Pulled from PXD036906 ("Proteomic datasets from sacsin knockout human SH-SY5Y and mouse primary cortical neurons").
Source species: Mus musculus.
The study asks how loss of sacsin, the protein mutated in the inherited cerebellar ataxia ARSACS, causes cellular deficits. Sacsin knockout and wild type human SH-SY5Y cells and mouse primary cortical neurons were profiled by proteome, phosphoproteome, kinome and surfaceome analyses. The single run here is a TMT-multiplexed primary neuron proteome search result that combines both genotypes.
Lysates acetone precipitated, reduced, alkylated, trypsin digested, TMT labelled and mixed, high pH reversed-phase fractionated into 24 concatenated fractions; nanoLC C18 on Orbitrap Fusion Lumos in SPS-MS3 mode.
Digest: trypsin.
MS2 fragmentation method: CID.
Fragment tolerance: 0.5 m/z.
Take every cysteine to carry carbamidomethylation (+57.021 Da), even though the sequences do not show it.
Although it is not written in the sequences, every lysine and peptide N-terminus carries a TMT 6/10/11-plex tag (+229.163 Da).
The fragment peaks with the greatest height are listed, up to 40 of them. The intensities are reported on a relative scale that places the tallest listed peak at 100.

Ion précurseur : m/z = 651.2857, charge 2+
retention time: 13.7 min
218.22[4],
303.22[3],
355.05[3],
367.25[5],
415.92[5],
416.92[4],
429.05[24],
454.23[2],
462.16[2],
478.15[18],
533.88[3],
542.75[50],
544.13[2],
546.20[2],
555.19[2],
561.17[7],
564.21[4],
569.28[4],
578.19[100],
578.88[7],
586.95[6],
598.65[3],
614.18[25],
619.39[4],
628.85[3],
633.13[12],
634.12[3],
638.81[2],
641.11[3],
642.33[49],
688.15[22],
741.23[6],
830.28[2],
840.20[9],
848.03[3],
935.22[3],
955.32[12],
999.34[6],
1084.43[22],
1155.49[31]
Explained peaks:
y2 +AQ: 218.22
y4 +DE: 462.16
y6 +PE: 688.15
y8 +SC: 935.22
b1 +H: 367.25
b2 +S: 454.23
b3 +C: 614.18
b5 +PE: 840.20
b6 +D: 955.32
b6++: 478.15
b7 +E: 1084.43
b7++: 542.75
b8 +A: 1155.49
b8++: 578.19
y7-H2O: 830.28
parent-H2O++: 642.33
Putative IDs:
1. HSCPEDEAQ (confidence 0.99)
Modified residues: only the fixed ones
Molecular formula: C49[13C]4H81N14[15N]O21S
Calculated mass: 1300.5557 Da
Precursor error: +0.9 ppm
Share of listed intensity explained: 75%
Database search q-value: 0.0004
Protein match: Chromobox protein homolog 3 (Cbx3, P23198)
Cleavage: one end was not made by the enzyme